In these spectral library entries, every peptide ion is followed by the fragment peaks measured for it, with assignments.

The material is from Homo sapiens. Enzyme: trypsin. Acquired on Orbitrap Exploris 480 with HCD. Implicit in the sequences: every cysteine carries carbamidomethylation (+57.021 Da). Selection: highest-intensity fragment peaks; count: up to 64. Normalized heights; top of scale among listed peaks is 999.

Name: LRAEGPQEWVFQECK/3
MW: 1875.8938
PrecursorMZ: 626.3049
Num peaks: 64
110.071 272
120.081 302 immonium F
129.102 221 y1-H2O
130.065 184
130.086 143 y1-NH3
136.075 441
147.113 206 y1
159.092 999 immonium W
173.129 85
175.120 102
183.149 139
185.166 300
200.140 256
213.160 84
215.140 95
228.133 105
235.120 118
243.133 94
249.160 453
258.109 90 QE internal
258.162 110
276.135 91 FQ internal
307.144 279 y2
321.191 222
372.700 83
418.177 166 y3-H2O
436.188 187 y3
441.230 167 b8²⁺
441.725 85
470.274 196 b4
497.720 106
509.276 198 b5-H2O
520.275 111
527.292 483 b5
547.214 136 y4-NH3
562.735 82
564.243 236 y4
569.808 119
598.321 140
606.305 282
614.816 126
618.299 132
664.312 92
676.417 350
711.313 885 y5
719.389 276
752.407 300 b7
753.397 99
763.068 88
763.391 134
810.379 518 y6
826.481 133
848.438 154
853.447 104
862.476 83
863.460 117
877.417 96
881.447 878 b8
977.475 532
993.522 88
996.465 278 y7
1067.537 260 b9
1125.516 107 y8
1180.311 145
Estimated confidence: 99%

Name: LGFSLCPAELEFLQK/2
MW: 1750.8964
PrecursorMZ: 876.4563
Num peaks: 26
120.081 605 immonium F
133.044 95 immonium C(cam)
136.075 75
258.143 92 y2-NH3
261.158 77 FL internal
275.171 108 y2
292.133 68
298.141 70 PAE internal
318.182 87 b3
353.218 120
387.203 192 b4-H2O
388.153 78
411.220 110
490.302 115
535.326 193 y4
664.372 85 y5
771.906 82
777.449 104 y6
812.344 168
1074.583 999 y9
1177.268 81
1180.659 150
1234.602 535 y10
1347.697 85 y11
1348.706 92 y11 iso1
1493.771 83
Estimated confidence: 99%